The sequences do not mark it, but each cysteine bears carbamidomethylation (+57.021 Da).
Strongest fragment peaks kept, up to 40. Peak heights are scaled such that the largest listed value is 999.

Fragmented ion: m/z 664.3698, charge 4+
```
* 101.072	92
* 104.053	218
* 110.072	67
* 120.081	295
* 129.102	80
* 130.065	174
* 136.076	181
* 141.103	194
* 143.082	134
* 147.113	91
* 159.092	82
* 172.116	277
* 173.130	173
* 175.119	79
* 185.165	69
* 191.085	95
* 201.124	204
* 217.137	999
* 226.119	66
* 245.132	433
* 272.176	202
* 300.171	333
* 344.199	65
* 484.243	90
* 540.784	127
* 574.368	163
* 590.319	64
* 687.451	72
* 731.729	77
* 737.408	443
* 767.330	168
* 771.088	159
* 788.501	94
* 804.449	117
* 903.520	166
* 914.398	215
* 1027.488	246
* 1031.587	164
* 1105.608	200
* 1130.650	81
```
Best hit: MIVTPQSNRPVMGIVQDTLTAVRK [fairly high, 90%]
Explained intensity: 55%
Protein match: DNA-directed RNA polymerase II subunit RPB1 (POLR2A, P24928)
Protein positions: 524-547
Species: Homo sapiens
Order not shown by the fragments: M1-I2, P5-I14, T20-R23
Fragment assignments:
imm Q: 101.07
imm M: 104.05
y1-H2O: 129.10
y1: 147.11
internal VT-CO: 173.13
internal VT: 201.12
a2: 217.14
internal PQ: 226.12
b2: 245.13
b3: 344.20
y5: 574.37
y6: 687.45
y20^3: 737.41
y21^3: 771.09
y7: 788.50
y8: 903.52
y9: 1031.59
y20^2: 1105.61
y10: 1130.65

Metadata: Sampled organism(s): Homo sapiens. The peptides come from proteins digested with trypsin. Tandem mass spectra were obtained by HCD.